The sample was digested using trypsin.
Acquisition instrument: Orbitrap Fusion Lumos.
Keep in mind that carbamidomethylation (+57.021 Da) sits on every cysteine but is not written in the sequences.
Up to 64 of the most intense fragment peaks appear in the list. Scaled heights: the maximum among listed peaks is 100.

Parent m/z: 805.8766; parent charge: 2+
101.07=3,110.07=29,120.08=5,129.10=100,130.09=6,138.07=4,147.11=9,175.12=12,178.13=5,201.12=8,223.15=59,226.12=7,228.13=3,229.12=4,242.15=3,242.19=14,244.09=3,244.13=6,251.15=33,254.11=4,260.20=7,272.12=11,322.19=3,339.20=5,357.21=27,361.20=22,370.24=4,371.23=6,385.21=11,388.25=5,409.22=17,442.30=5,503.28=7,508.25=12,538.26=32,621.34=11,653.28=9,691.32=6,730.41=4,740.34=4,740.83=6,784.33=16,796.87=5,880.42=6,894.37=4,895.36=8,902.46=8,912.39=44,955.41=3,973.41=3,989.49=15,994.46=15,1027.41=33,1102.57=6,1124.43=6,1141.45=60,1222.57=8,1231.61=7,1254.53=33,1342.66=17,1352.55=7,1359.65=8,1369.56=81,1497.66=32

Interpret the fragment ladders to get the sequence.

Precursor (2+) at m/z 805.8766: neutral mass 1609.739 Da.

y-ion series, C-terminus onward, starting at 19.018 (water plus a proton):
y1 175.12: +156.10 = R
y2 322.19: +147.07 = F
y3 409.22: +87.03 = S
y4 538.26: +129.04 = E
y5 653.28: +115.02 = D
y6 784.33: +131.05 = M
y7 912.39: +128.06 = Q
y8 1027.41: +115.02 = D
y9 1141.45: +114.04 = N
y10 1254.53: +113.08 = L/I
y11 1369.56: +115.03 = D
y12 1497.66: +128.10 = K
From the end of the y ladder to the whole peptide (MH+): 113.09 = L/I

b series | from N-terminus | start H+ (1.007):
b2 242.19: +241.18 = a gap, perhaps K + L/I
b3 357.21: +115.02 = D

The spectrum matches IKDINDQMDESFR, whose calculated mass is 1609.741 Da. The mass differences alone cannot distinguish L from I.

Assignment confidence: 0.99
Ion assignments: 175.12 [y1+ +R]; 322.19 [y2+ +F]; 409.22 [y3+ +S]; 538.26 [y4+ +E]; 653.28 [y5+ +D]; 784.33 [y6+ +M]; 912.39 [y7+ +Q]; 1027.41 [y8+ +D]; 1141.45 [y9+ +N]; 1254.53 [y10+ +I]; 1369.56 [y11+ +D]; 1497.66 [y12+ +K]; 242.19 [b2+ +IK]; 357.21 [b3+ +D]; 894.37 [y7-H2O+]; 895.36 [y7-NH3+]; 1124.43 [y9-NH3+]; 1352.55 [y11-NH3+]; 740.34 [y12-H2O++]; 740.83 [y12-NH3++]; 339.20 [b3-H2O+]; 796.87 [prec-H2O++]; 201.12 [int(DI-CO)]; 228.13 [int(IN)]; 229.12 [int(DI)]; 244.09 [int(DQ)]; 244.13 [int(KD)]; 101.07 [Q immonium]; 120.08 [F immonium]